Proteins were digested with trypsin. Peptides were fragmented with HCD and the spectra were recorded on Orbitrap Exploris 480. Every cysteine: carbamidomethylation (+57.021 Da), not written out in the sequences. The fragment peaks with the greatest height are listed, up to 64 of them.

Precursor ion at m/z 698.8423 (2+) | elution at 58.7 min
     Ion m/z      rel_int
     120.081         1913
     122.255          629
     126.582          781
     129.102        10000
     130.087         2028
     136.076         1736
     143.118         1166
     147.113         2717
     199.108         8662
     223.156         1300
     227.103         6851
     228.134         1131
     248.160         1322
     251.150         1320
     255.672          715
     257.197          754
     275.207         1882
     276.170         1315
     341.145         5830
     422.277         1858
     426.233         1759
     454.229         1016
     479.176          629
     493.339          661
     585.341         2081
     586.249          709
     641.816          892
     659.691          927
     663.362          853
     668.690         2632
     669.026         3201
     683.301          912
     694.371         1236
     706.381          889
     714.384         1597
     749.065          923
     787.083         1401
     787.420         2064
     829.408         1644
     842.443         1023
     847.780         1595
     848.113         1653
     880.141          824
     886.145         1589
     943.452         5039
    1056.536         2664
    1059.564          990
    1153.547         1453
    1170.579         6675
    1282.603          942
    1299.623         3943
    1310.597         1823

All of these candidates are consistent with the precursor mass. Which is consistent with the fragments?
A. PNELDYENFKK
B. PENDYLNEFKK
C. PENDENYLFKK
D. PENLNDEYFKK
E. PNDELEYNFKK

Answer: D
b and y ions that find a matching peak: 8 for A, 8 for B, 8 for C, 14 for D and 4 for E.

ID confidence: almost certain, 99%
Peak labels: y(1)-H2O = 129.102; a(2) = 199.108; b(2) = 227.103; y(9) = 1170.579; b(3) = 341.145; y(7) = 943.452; y(10) = 1299.623; y(1) = 147.113; y(8) = 1056.536; y(4) = 585.341; y(1)-NH3 = 130.087; F immonium = 120.081; y(2) = 275.207; y(3) = 422.277; a(4) = 426.233; Y immonium = 136.076; y(6) = 829.408; y(5) = 714.384; y(9)-NH3 = 1153.547; internal-FK = 276.170; internal-NL = 228.134; b(4) = 454.229; y(10)-NH3 = 1282.603; b(6) = 683.301; y(2)-H2O = 257.197